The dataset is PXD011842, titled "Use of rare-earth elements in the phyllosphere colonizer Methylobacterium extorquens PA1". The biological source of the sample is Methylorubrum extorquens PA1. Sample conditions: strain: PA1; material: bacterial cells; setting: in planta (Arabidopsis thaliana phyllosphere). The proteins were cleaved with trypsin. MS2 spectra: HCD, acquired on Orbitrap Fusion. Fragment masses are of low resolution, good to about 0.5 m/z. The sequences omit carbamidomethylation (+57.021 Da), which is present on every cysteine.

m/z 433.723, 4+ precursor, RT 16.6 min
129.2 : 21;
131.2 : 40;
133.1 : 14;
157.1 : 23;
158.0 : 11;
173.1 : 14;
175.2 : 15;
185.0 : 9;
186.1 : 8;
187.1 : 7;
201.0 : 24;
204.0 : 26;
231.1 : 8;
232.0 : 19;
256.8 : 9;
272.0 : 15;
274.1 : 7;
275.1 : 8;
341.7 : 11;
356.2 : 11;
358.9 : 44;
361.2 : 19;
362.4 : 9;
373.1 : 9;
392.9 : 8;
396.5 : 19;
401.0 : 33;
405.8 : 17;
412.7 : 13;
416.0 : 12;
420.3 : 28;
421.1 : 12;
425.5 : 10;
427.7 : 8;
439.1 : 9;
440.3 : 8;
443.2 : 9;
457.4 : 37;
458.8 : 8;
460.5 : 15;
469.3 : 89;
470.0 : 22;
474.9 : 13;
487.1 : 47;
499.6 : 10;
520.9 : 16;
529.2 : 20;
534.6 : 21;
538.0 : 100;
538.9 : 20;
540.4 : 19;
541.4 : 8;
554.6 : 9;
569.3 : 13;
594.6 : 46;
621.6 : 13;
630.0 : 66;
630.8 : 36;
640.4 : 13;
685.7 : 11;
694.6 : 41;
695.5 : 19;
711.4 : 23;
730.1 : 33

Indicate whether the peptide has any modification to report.
No reportable modification.

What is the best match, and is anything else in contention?
LCAEAIHHAAERPTR, probability 0.99

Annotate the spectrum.
y_9^2+ or b_10^2+ = 538.0 | y_8^2+ = 469.3 | y_11^2+ = 630.0 | y_13^3+ = 487.1 | y_10^2+ = 594.6 | y_9^3+ or b_10^3+ = 358.9 | y_12^2+ = 694.6 | y_7^2+ = 401.0 | y_13^2+ = 730.1 | y_1-H2O = 157.1 | y_1 = 175.2 | b_6-H2O or y_5-H2O = 640.4 | y_3 = 373.1 | b_2 = 274.1

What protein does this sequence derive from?
SDR family NAD(P)-dependent oxidoreductase (KEC54_25880, A0AAX3WG03), residues 221 to 235; number of other genes with the same peptide: 1.

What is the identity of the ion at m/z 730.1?
m/z: 730.1 | Ion: y_13^2+ | Description: the last 13 residues (AEAIHHAAERPTR), charge 2+